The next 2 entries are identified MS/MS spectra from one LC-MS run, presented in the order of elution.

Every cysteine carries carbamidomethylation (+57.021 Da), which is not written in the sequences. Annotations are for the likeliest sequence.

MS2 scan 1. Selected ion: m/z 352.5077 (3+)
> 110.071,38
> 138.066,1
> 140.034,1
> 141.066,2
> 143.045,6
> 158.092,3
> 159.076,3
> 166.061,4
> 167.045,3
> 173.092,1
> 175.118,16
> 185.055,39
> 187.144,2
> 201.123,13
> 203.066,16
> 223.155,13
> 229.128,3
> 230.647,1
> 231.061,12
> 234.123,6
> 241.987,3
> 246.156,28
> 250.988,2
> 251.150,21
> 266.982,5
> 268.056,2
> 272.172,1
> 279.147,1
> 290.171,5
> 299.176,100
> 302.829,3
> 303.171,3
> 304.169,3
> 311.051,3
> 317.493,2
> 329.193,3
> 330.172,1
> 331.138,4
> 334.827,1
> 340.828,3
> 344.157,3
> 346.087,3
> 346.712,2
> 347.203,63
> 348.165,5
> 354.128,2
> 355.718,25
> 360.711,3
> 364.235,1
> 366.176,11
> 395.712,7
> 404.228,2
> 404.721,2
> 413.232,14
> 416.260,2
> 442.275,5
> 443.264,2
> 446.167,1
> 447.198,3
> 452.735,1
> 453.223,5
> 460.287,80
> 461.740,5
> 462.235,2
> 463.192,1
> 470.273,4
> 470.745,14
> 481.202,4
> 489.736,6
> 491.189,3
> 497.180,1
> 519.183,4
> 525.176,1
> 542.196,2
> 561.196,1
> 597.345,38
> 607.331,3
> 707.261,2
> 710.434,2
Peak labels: 175.118 y1+; 246.156 y2+; 347.203 y3+; 460.287 y4+; 230.647 y4++; 597.345 y5+; 299.176 y5++; 710.434 y6+; 355.718 y6++; 413.232 y7++; 470.745 y8++; 231.061 b2+; 346.087 b3+; 158.092 y1-NH3+; 229.128 y2-NH3+; 329.193 y3-H2O+; 442.275 y4-H2O+; 443.264 y4-NH3+; 290.171 y5-H2O++; 346.712 y6-H2O++; 404.228 y7-H2O++; 404.721 y7-NH3++; 461.740 y8-H2O++; 462.235 y8-NH3++; 203.066 a2+; 173.092 int. TA; 223.155 int. IH-CO; 251.150 int. IH; 364.235 int. IHI; 366.176 int. DIH; 481.202 int. DDIH; 110.071 imm. H
Plausible peptides:
  DDDIHITAR: 99%
Modifications: none; Species: Homo sapiens; Observed mass: 1054.501 Da; Order not fixed by the main ion series: none

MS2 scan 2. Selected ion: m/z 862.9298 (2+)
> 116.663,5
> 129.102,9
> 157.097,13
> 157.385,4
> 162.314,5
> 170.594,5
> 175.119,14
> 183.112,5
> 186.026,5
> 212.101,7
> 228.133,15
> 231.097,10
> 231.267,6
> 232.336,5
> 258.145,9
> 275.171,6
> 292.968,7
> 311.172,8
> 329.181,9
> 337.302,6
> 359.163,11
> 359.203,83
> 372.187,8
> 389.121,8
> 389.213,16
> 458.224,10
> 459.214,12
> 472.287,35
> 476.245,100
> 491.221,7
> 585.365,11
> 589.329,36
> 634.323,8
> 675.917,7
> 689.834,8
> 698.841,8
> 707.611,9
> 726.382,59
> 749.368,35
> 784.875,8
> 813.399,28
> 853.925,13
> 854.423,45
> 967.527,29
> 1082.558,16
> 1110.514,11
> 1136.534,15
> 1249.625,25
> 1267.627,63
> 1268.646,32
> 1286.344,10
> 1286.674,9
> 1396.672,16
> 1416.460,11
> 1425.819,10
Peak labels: 275.171 y2+; 389.213 y3+; 476.245 y4+; 589.329 y5+; 726.382 y6+; 967.527 y8+; 1082.558 y9+; 1267.627 y11+; 634.323 y11++; 1396.672 y12+; 698.841 y12++; 749.368 y13++; 784.875 y14++; 813.399 y15++; 157.097 b2+; 228.133 b3+; 329.181 b4+; 458.224 b5+; 1136.534 b11+; 1249.625 b12+; 258.145 y2-NH3+; 372.187 y3-NH3+; 459.214 y4-NH3+; 689.834 y12-H2O++; 311.172 b4-H2O+; 129.102 a2+; 853.925 precursor-H2O++; 854.423 precursor-NH3++; 231.097 int. TE
Plausible peptides:
  VGATEGQDLQHISNQK: 99%
Modifications: none; Species: Homo sapiens; Observed mass: 1723.845 Da; Order not fixed by the main ion series: G6-Q7, L9-Q10, Q15-K16

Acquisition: The sample under study is from Homo sapiens. Fragmentation was done with HCD.